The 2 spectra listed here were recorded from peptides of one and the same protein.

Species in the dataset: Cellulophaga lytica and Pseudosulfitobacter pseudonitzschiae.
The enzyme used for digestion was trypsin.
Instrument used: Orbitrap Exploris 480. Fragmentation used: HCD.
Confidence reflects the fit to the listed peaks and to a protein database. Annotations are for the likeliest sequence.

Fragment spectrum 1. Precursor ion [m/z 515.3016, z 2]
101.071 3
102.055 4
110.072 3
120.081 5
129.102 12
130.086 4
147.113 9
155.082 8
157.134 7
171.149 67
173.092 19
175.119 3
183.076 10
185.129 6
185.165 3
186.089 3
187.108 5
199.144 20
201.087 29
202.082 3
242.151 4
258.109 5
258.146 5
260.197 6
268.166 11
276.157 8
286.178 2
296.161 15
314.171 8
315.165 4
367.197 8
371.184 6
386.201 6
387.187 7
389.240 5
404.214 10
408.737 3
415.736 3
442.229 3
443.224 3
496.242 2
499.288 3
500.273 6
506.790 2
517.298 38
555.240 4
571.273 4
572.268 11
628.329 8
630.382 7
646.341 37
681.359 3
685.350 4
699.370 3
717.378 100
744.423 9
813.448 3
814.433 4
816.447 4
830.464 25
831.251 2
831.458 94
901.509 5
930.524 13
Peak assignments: [(147.113, "y1"), (260.197, "y2"), (389.240, "y3"), (517.298, "y4"), (630.382, "y5"), (744.423, "y6"), (831.458, "y7"), (930.524, "y8"), (199.144, "b2"), (286.178, "b3"), (129.102, "y1-H2O"), (130.086, "y1-NH3"), (499.288, "y4-H2O"), (500.273, "y4-NH3"), (813.448, "y7-H2O"), (814.433, "y7-NH3"), (268.166, "b3-H2O"), (171.149, "a2"), (506.790, "precursor-NH3++"), (187.108, "int(VS)"), (202.082, "int(SN)"), (242.151, "int(IQ)"), (258.109, "int(QE)"), (315.165, "int(SNI)"), (443.224, "int(SNIQ)"), (101.071, "imm(Q)"), (102.055, "imm(E)")]
Rank 1: VVSNIQEIK, 99%
Probably mixed in: EAIAELQEK/2 at m/z 515.78, with b2 201.087, y2 276.157, b3 314.171, y3 404.214, y5 646.341, y6 717.378, y7 830.464

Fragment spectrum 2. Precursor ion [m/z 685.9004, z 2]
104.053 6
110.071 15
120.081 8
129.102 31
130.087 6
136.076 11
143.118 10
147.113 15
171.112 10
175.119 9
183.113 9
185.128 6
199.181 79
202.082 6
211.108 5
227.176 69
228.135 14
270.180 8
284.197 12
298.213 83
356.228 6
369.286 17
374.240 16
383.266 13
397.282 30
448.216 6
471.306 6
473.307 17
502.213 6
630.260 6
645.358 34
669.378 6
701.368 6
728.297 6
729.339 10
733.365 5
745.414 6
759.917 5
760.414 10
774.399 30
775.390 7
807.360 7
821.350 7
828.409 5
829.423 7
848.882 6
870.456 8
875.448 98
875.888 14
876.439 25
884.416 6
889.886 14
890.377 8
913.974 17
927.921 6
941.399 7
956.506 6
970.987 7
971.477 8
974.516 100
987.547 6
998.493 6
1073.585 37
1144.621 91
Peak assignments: [(147.113, "y1"), (374.240, "y3"), (473.307, "y4"), (645.358, "y6"), (774.399, "y7"), (875.448, "y8"), (974.516, "y9"), (1073.585, "y10"), (1144.621, "y11"), (227.176, "b2"), (298.213, "b3"), (397.282, "b4"), (129.102, "y1-H2O"), (130.087, "y1-NH3"), (356.228, "y3-H2O"), (956.506, "y9-H2O"), (199.181, "a2"), (369.286, "a4"), (143.118, "int(AV-CO)"), (171.112, "int(AV)"), (185.128, "int(IA)"), (228.135, "int(VQ)"), (270.180, "int(AVV)"), (284.197, "int(IAV)"), (383.266, "int(IAVV)")]
Rank 1: IIAVVTEGDVQVK, 99%

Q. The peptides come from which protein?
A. Glutamine--fructose-6-phosphate aminotransferase [isomerizing] (glmS, F0RES2, Cellulophaga lytica).

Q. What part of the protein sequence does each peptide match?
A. VVSNIQEIK (536-544), IIAVVTEGDVQVK (550-562).

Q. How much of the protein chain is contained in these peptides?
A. That is 22 of 615 residues, so 4%.